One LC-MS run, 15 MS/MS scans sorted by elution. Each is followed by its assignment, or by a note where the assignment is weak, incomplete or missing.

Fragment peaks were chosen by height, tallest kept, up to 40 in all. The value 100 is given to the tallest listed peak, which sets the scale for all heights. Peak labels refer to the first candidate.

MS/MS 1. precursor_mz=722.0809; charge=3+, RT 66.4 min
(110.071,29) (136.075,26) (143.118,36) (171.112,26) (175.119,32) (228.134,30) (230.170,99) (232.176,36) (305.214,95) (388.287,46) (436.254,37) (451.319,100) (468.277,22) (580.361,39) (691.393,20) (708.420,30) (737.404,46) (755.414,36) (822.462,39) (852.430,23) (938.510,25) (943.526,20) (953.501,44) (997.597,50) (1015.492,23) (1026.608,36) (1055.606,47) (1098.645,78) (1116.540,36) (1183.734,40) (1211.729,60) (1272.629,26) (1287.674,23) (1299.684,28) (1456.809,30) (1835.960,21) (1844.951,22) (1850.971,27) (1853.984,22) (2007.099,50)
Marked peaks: 305.214 tag ion | 436.254 b1 | 451.319 y1 | 580.361 y2 | 691.393 y3-17 | 708.420 y3 | 822.462 y4 | 953.501 y5 | 997.597 b3 | 1098.645 b4 | 1183.734 a5 | 1211.729 b5 | 1456.809 b7
Potential peptides:
1. [+304.2071]-MK[+304.2071]ETIMNQEK[+304.2071] - 99%

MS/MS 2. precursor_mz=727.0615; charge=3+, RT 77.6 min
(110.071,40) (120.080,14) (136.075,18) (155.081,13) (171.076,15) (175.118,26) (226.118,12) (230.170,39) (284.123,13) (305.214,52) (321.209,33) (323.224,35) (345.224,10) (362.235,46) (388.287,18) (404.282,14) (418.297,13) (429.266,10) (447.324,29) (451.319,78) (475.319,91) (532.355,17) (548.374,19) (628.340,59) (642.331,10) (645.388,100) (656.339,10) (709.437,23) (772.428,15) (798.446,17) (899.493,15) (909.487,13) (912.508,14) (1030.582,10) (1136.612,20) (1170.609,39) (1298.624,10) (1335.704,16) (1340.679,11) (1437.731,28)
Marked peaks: 155.081 int(GP) | 171.076 int(P[+15.9949]G) | 175.118 y1 | 284.123 int(PGE) | 305.214 tag ion | 345.224 y3 | 362.235 b1 | 447.324 a2 | 475.319 b2 | 628.340 y6 | 645.388 b4 | 798.446 y8 | 899.493 y9 | 912.508 b7 | 1170.609 y12 | 1437.731 y15
Potential peptides:
1. [+304.2071]-GIP[+15.9949]GPP[+15.9949]GPP[+15.9949]GTTGLPGELGR - 70%

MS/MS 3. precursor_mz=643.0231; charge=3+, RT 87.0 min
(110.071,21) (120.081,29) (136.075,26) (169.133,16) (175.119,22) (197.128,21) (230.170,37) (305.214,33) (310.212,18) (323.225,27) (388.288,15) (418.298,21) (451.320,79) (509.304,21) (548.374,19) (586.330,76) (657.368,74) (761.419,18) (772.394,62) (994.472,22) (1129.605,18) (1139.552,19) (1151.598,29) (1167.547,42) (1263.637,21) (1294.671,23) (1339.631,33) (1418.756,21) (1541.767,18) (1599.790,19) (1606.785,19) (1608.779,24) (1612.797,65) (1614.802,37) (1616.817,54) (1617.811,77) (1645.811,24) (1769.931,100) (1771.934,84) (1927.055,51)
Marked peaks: no ion series assigned
Potential peptides: unknown

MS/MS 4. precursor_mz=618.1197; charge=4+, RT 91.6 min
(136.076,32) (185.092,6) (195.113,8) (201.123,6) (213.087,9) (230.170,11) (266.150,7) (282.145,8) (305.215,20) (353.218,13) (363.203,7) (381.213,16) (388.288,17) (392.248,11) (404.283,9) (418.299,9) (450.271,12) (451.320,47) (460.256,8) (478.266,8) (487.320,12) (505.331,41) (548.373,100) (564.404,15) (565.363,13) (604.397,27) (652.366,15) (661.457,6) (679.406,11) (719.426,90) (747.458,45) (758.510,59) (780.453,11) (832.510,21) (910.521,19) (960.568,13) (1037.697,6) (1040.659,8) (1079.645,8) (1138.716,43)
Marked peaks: 305.215 tag ion | 418.299 b1 | 451.320 y1 | 487.320 b2-18 | 505.331 b2 | 548.373 y2 | 652.366 b3 | 1037.697 y4
Potential peptides:
1. [+304.2071]-ISM[+15.9949]PEVDLNLK[+304.2071]GPK[+304.2071] - 50%

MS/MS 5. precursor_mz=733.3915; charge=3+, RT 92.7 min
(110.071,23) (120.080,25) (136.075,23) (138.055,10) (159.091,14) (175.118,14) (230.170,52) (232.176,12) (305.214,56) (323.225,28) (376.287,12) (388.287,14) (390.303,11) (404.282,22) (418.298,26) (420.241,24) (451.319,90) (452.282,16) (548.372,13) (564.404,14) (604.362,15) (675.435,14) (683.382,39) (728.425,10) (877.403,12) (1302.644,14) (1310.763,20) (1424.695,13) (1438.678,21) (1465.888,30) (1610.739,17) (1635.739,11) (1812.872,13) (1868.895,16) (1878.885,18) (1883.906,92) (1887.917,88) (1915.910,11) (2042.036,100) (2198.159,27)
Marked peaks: 120.080 F immonium | 136.075 Y immonium | 305.214 tag ion | 376.287 a1 | 404.282 b1 | 451.319 y1 | 604.362 b3 | 728.425 y4 | 1302.644 b9 | 1424.695 y10 | 2198.159 parent
Potential peptides:
1. [+304.2071]-VAEGIFETEAPGGYK[+304.2071] with a sodium ion in place of a proton (+21.982 Da) (unlocalised) - 40%

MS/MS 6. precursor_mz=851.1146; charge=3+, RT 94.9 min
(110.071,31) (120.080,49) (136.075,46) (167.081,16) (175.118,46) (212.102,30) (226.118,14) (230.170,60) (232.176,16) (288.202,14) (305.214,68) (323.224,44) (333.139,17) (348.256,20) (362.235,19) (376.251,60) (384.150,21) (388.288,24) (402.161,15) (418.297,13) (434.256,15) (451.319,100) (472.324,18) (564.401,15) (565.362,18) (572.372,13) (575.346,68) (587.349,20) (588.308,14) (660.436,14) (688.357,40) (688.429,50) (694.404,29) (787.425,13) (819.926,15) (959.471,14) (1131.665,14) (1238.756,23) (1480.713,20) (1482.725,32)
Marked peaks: 120.080 F immonium | 305.214 tag ion | 451.319 y1 | 565.362 y2 | 688.357 b4 | 694.404 y3 | 787.425 b5 | 959.471 b7 | 1131.665 y7
Potential peptides:
1. [+304.2071]-DAT[-18.0106]NVGDEGGFAPNILENK[+304.2071] - 25%
2. [+304.2071]-D[-18.0106]ATNVGDEGGFAPNILENK[+304.2071] - 15%

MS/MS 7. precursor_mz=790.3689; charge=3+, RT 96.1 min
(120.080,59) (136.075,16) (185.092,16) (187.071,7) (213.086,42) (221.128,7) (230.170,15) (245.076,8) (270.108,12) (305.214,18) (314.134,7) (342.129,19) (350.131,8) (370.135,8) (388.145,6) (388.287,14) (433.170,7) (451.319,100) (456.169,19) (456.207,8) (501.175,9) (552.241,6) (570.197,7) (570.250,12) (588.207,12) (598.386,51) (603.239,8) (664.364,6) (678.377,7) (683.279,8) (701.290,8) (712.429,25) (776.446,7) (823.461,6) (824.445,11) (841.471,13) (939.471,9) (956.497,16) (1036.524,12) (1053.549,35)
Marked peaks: 120.080 F immonium | 136.075 Y immonium | 185.092 int(PD-28) | 187.071 int(GE) | 213.086 int(PD) | 245.076 int(DE) | 305.214 tag ion | 342.129 int(PDE) | 350.131 int(YGE) | 370.135 b5-18 | 388.145 b5 | 451.319 y1 | 456.169 int(PDEN) | 501.175 b6-18 | 588.207 b7-18 | 598.386 y2 | 603.239 int(PDENF) | 701.290 b8-18 | 712.429 y3 | 823.461 y4-18 | 824.445 y4-17 | 841.471 y4 | 939.471 y5-17 | 956.497 y5 | 1036.524 y6-17 | 1053.549 y6
Potential peptides:
1. DGTGGMSIYGETFPDENFK[+304.2071] - 90%

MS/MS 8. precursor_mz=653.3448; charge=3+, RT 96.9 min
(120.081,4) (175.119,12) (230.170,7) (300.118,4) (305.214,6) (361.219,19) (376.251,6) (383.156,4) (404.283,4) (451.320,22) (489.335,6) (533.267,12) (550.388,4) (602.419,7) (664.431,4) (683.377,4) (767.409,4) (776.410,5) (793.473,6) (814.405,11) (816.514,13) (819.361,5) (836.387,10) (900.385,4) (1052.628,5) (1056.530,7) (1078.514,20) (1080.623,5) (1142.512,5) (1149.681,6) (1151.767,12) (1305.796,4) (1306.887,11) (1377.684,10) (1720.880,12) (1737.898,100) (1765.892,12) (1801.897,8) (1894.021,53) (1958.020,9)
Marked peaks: 175.119 y1 | 305.214 tag ion | 361.219 y3 | 376.251 b1 | 489.335 b2 | 602.419 b3 | 816.514 b5 | 1052.628 a7 | 1080.623 b7 | 1142.512 y10 | 1765.892 b14-18 | 1958.020 parent
Potential peptides:
1. [+304.2071]-AILVDLEP[+15.9949]GTMDSVR with a sodium ion in place of a proton (+21.982 Da); the site is not settled - 70%
2. [+304.2071]-AILVDLEPGTM[+15.9949]DSVR + a sodium ion in place of a proton (+21.982 Da) (site open) - 20%

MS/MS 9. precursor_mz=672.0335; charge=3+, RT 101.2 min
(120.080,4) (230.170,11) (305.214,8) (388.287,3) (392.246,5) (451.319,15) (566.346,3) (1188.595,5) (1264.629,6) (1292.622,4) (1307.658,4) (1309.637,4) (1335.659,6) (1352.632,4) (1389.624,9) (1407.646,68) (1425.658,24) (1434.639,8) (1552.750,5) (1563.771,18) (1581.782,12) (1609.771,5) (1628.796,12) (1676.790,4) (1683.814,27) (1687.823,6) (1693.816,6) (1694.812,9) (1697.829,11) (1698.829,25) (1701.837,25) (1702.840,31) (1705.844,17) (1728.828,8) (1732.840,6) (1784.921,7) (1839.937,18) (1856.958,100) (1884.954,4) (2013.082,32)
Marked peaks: no ion series assigned
Potential peptides: no peptide assigned

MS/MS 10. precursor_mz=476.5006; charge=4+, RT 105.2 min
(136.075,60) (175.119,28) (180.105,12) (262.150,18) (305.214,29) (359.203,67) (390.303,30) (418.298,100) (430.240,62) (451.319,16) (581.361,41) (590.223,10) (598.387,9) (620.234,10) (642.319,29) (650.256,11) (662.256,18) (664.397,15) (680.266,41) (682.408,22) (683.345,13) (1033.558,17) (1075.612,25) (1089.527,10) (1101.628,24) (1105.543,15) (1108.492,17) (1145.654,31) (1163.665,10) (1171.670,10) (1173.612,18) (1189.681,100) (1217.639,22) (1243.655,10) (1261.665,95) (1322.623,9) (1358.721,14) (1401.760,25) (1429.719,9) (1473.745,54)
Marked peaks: 136.075 Y immonium | 175.119 y1 | 180.105 y3(2+) | 262.150 y2 | 305.214 tag ion | 359.203 y3 | 390.303 a1 | 418.298 b1 | 430.240 y4 | 581.361 b2 | 642.319 y6 | 664.397 b3-18 | 682.408 b3 | 1108.492 y10 | 1243.655 b8-18 | 1261.665 b8 | 1322.623 y12 | 1358.721 b9 | 1473.745 b10
Potential peptides:
1. [+304.2071]-LYTLVLTDPDAPSR + a calcium ion in place of two protons (+37.947 Da) (site open) - 90%

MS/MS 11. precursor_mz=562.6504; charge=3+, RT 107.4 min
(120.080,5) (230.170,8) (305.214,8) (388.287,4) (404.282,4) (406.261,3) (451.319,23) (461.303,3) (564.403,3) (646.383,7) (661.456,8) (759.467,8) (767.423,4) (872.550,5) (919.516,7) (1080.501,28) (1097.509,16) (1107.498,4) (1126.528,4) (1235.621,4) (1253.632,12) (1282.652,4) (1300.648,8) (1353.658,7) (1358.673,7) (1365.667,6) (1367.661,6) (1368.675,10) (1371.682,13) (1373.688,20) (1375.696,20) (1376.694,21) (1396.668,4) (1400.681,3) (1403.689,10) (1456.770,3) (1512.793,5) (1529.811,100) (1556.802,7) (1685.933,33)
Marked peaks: 120.080 F immonium | 305.214 tag ion | 404.282 b1 | 451.319 y1 | 767.423 b4 | 919.516 y5 | 1235.621 b8 | 1282.652 y8 | 1685.933 parent
Potential peptides:
1. [+304.2071]-VSFELFADK[+304.2071] plus a sodium ion in place of a proton (+21.982 Da), site not determined - 30%

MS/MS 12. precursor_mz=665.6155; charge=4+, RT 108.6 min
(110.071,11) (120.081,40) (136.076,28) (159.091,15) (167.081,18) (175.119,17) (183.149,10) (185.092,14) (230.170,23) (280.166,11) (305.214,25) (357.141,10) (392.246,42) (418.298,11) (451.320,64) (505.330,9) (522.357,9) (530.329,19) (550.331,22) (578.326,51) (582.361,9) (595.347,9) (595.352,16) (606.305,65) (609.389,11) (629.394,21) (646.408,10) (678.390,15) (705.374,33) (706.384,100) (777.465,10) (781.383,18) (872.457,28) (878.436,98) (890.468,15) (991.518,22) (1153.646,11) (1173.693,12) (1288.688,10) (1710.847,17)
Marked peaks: 305.214 tag ion | 451.320 y1 | 505.330 y2-17 | 522.357 y2 | 530.329 y7-18(2+) | 606.305 b3 | 609.389 y3 | 705.374 b4 | 1710.847 b13
Potential peptides:
1. [+304.2071]-GEDVPLTEQTVSQVLQSAK[+304.2071] plus a sodium ion in place of a proton (+21.982 Da), site not determined - 40%

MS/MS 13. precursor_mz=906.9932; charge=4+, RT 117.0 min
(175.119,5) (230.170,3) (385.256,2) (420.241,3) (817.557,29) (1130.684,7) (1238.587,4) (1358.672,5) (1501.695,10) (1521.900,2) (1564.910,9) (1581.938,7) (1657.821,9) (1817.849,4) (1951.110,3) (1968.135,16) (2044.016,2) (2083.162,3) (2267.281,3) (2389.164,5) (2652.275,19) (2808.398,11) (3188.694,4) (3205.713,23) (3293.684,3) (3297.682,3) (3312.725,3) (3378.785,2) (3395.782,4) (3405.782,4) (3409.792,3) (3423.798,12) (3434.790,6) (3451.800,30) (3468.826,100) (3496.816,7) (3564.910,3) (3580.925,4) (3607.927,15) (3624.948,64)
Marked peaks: 175.119 y1 | 385.256 y3 | 420.241 b1 | 817.557 y4 | 1130.684 y7 | 1358.672 b11 | 1564.910 y11-17 | 1581.938 y11 | 1657.821 b14 | 1817.849 b15 | 1951.110 y14-17 | 1968.135 y14 | 2044.016 b17 | 2083.162 y15 | 2267.281 y17 | 2808.398 b24 | 3188.694 y27-17 | 3205.713 y27 | 3624.948 parent
Potential peptides:
1. [+304.2071]-DGSASGTTLLEALDC[+57.0215]ILPPTRPTDK[+304.2071]PLR and a sodium ion in place of a proton (+21.982 Da), position not fixed by the fragments - 40%

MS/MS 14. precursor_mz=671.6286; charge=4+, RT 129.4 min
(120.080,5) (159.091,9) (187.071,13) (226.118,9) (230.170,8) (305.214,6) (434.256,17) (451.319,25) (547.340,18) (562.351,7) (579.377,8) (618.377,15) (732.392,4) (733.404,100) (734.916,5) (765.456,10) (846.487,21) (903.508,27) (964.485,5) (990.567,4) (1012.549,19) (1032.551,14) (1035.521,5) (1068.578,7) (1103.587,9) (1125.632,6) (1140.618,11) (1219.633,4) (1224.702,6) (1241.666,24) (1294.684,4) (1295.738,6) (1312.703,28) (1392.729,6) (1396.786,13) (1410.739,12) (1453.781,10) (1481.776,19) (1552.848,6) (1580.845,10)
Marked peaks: no ion series assigned
Potential peptides: not identified

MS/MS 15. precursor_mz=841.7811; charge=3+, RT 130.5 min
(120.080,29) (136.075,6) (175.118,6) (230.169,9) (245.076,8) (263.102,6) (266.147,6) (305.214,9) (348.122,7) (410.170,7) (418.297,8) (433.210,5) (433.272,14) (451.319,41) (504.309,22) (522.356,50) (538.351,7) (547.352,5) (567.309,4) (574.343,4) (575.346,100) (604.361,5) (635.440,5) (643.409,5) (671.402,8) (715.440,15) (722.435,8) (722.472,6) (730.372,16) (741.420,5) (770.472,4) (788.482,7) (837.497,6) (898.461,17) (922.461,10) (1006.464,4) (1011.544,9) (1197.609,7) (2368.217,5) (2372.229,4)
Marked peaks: 120.080 F immonium | 245.076 int(DE) | 263.102 int(FD) | 305.214 tag ion | 348.122 int(PC[+47.9847]V) | 410.170 int(FFD) | 433.272 b1 | 451.319 y1 | 504.309 b2 | 522.356 y2 | 547.352 a3 | 575.346 b3 | 635.440 y3 | 722.472 y4 | 837.497 y5 | 922.461 b6
Potential peptides:
1. [+304.2071]-QAAPC[+47.9847]VLFFDELDSIAK[+304.2071] - 85%

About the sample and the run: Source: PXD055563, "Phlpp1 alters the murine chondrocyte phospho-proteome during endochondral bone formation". The analysed material came from Mus musculus. Recorded for this sample: material: chondrocytes; extract: total protein (unenriched); fraction: 01. Proteolysis was carried out with trypsin. Measurements were performed with Orbitrap Fusion Lumos as the instrument.